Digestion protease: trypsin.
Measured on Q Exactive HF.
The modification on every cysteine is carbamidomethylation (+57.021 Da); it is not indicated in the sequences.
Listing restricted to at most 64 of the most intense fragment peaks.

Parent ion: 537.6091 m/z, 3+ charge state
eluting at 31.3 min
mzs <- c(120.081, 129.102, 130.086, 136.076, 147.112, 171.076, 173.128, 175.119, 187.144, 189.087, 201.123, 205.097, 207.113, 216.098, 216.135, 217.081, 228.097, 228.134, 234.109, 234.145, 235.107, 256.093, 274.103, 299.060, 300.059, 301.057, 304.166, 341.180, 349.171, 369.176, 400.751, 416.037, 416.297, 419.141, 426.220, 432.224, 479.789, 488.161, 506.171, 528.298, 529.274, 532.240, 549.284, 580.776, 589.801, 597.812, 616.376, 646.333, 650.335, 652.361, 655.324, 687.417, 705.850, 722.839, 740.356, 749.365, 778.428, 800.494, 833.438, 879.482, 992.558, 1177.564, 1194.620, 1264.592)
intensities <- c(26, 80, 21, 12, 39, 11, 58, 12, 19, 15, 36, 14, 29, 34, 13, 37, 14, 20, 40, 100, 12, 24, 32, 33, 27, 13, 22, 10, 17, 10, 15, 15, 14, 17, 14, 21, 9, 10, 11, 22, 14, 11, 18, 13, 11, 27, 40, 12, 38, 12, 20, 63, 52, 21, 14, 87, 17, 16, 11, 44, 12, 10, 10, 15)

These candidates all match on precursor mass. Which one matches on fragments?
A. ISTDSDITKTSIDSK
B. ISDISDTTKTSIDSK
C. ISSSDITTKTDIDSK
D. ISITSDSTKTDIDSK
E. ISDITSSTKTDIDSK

A, peptide ISTDSDITKTSIDSK. Series b and y, matched ions: 14 for A, 10 for B, 6 for C, 6 for D and 6 for E.

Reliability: 0.99
Peak assignments:
- y1-H2O, 129.102
- y1-NH3, 130.086
- y1, 147.112
- internal-ST-H2O, 171.076
- a2, 173.128
- internal-ST, 189.087
- b2, 201.123
- y2-H2O, 216.135
- internal-TD, 217.081
- y2, 234.145
- y3, 349.171
- internal-TDSD, 419.141
- y5, 549.284
- y11²⁺, 597.812
- y6, 650.335
- y12²⁺, 655.324
- y13²⁺, 705.850
- y14-H2O²⁺, 740.356
- y14²⁺, 749.365
- y7, 778.428
- y8, 879.482
- y9, 992.558
- y11, 1194.620
Probably co-isolated: DGTLAAELRK (2+), giving b3 274.103, y3 416.297, y5 616.376, y6 687.417, y7 800.494